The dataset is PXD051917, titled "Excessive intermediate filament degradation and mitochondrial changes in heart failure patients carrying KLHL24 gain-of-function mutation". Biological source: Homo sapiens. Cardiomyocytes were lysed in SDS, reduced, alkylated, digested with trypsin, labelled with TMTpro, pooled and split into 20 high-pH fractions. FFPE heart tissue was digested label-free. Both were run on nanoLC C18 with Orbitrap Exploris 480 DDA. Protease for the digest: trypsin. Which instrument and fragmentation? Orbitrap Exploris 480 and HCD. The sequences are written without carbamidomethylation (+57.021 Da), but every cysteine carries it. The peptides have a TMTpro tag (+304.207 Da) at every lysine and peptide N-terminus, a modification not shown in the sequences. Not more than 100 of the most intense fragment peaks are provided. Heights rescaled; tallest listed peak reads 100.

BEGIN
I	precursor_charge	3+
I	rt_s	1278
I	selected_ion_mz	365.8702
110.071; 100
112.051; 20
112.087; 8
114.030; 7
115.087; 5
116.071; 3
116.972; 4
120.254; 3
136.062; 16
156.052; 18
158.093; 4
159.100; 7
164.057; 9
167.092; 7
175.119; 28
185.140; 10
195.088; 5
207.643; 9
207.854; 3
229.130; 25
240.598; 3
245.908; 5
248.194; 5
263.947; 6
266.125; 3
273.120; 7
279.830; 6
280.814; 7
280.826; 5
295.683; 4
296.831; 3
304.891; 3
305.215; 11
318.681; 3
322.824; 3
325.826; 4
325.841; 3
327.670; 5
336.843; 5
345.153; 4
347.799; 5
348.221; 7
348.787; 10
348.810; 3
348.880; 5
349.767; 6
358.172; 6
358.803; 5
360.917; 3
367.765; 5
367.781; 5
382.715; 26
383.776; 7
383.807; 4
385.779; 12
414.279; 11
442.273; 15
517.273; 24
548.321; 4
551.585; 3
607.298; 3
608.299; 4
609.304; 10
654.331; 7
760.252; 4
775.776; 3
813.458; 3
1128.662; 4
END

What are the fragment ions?
y1 +R (175.119), y5 (517.273), y6 +H (654.331), y6²⁺ (327.670), b1 +H (442.273), b3²⁺ +HG (318.681), y1-NH3 (158.093), y2-NH3 (273.120), a1 (414.279), HGA internal (266.125), imm. H (110.071), imm. R-NH3 (112.087), intact tag (305.215)

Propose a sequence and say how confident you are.
HHGAVDR
P(correct): 90%
Also possible: none found

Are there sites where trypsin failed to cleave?
None were missed.

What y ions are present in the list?
y1, y5 and y6.

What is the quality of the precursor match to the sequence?
That is an error of -1.6 ppm, since the calculated m/z is 365.8708.

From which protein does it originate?
Receptor expression-enhancing protein 6 (REEP6, Q96HR9), residues 147 to 153.